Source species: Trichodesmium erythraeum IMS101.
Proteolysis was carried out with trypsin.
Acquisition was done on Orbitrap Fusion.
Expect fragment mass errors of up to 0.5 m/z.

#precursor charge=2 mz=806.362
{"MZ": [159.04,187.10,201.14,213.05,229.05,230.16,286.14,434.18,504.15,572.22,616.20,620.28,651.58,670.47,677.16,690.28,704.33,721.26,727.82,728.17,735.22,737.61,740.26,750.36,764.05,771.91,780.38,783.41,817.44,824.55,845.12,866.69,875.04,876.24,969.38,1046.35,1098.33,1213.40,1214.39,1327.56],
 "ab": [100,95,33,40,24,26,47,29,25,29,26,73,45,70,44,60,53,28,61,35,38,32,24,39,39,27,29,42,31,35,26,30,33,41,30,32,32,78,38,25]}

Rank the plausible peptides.
SVVIDESFDWGDDK, probability 0.99

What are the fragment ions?
  187.10 b2
  286.14 b3
  434.18 y4
  620.28 y5
  735.22 y6
  969.38 y8
  1098.33 y9
  1213.40 y10
  1214.39 y10 iso1

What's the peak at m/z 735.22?
m/z 735.22 is identified as y6, representing the last 6 residues (DWGDDK), charge 1+.

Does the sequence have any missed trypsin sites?
There are none.

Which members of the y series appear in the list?
y4, y5, y6, y8, y9 and y10.

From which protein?
Glycogen debranching enzyme GlgX (Tery_3430, Q10Z01), residues 137 to 150.